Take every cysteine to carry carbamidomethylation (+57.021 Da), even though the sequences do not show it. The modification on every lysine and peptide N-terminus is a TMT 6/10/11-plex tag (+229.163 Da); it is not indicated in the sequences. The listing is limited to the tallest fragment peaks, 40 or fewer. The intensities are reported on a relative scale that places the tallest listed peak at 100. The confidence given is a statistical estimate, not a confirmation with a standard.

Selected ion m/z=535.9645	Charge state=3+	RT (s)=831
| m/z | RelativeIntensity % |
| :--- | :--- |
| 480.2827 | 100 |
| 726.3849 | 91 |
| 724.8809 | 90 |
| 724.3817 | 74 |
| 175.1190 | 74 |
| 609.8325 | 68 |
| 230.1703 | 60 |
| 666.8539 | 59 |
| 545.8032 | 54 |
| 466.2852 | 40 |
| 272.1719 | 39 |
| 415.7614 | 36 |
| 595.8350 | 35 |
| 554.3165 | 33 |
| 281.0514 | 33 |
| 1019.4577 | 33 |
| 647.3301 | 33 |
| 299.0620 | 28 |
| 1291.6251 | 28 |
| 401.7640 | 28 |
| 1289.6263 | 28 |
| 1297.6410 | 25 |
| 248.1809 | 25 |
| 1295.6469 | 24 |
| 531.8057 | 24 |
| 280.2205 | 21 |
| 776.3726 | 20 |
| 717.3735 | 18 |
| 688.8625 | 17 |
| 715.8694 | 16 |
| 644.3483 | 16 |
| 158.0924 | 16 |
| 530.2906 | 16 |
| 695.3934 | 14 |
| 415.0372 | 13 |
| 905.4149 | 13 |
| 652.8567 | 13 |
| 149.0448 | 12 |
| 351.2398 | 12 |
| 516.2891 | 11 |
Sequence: KNEEMQNVR
Confidence: 0.99
Competing matches: n/a
Modified residues: only the fixed ones
Mass error: +0.4 ppm
Explained intensity: 43%
From protein: RB1-inducible coiled-coil protein 1 (Rb1cc1, D3ZHK4)
Organism: Rattus norvegicus
Observed mass: 1604.872 Da
Order taken from the database: none
What each peak is:
  175.1190 y1
  516.2891 y4
  647.3301 y5
  776.3726 y6
  905.4149 y7
  1019.4577 y8
  351.2398 b2²⁺
  415.7614 b3²⁺
  480.2827 b4²⁺
  545.8032 b5²⁺
  609.8325 b6²⁺
  666.8539 b7²⁺
  158.0924 y1-NH3
  530.2906 parent-NH3³⁺
  230.1703 cleaved tag

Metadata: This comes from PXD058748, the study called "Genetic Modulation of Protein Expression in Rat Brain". Material from Rattus norvegicus was analysed. The sample was digested using trypsin. MS instrument: Orbitrap Fusion | fragmentation: HCD.